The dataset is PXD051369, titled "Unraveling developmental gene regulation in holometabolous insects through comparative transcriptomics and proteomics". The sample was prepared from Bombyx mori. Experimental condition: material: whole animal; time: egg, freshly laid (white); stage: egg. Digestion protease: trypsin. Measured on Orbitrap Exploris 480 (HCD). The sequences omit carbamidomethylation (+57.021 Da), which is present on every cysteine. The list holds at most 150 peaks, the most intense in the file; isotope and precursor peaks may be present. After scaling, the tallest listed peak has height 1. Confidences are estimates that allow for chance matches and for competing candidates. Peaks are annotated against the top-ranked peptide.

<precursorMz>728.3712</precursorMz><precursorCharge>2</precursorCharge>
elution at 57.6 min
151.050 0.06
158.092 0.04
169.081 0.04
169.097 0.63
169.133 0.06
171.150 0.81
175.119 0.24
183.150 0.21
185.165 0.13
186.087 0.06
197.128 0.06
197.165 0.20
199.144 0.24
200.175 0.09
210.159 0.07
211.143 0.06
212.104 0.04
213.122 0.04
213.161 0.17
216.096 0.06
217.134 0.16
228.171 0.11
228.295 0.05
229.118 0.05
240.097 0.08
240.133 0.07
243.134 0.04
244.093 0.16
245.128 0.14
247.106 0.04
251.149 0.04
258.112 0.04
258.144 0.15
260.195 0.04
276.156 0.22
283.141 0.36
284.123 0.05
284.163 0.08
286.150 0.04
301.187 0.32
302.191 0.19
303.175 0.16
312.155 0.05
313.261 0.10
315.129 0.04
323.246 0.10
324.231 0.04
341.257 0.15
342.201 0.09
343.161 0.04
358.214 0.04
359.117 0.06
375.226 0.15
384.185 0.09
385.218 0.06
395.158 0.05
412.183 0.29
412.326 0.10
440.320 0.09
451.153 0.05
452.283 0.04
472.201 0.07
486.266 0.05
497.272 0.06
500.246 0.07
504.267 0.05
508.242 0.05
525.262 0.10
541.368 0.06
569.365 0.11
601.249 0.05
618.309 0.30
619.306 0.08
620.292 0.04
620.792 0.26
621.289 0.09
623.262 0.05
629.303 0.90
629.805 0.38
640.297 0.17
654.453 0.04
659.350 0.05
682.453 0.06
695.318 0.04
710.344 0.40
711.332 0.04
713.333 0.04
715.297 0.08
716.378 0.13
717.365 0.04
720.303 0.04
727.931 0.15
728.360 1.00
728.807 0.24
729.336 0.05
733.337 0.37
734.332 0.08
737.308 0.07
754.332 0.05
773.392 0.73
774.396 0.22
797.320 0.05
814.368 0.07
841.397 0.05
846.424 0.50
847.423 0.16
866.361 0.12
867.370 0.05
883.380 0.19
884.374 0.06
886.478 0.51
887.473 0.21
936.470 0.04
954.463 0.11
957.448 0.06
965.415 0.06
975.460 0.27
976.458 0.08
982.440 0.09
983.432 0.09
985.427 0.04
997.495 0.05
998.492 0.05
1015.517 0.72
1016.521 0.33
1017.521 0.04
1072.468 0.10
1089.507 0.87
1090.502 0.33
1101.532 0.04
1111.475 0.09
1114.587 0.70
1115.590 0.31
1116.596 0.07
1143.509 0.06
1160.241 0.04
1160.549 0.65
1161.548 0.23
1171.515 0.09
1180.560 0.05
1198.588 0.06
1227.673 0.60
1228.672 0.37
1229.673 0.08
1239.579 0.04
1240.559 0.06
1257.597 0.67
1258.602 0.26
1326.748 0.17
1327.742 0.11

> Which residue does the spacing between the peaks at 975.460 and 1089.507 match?
Observed 114.047, residue mass 114.043, matched to asparagine (N).

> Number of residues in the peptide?
Residue count: 13.

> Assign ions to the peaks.
y2	276.156
y3	375.226
y4	504.267
y5	618.309
y6	733.337
y7	846.424
y8	975.460
y9	1089.507
y10	1160.549
y11	1257.597
y11^2	629.303
b2	199.144
y2-18	258.144
y8-18	957.448
y10-17	1143.509
y11-18	1239.579
y11-18^2	620.292
y11-17^2	620.792
a2	171.150
int. PAN	283.141
int. ANE	315.129
int. LDN	343.161
int. PANE	412.183
int. NELD	472.201
int. PANELD	640.297
y11-17^2 13C	621.289
y11^2 13C	629.805
y7 13C	847.423
y8 13C	976.458
y9 13C	1090.502
y10 13C	1161.548
y11 13C	1258.602

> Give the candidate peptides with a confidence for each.
VVPANELDNEVEK - secure
Likely interfering peptide: KVIVEIGGQVEQR (2+), giving y1 175.119, b2 228.171, y2 303.175, b3 341.257, b4 440.320, b5 569.365, y5 659.350, b6 682.453, y7 773.392, y8 886.478, y9 1015.517, y10 1114.587, y11 1227.673, y12 1326.748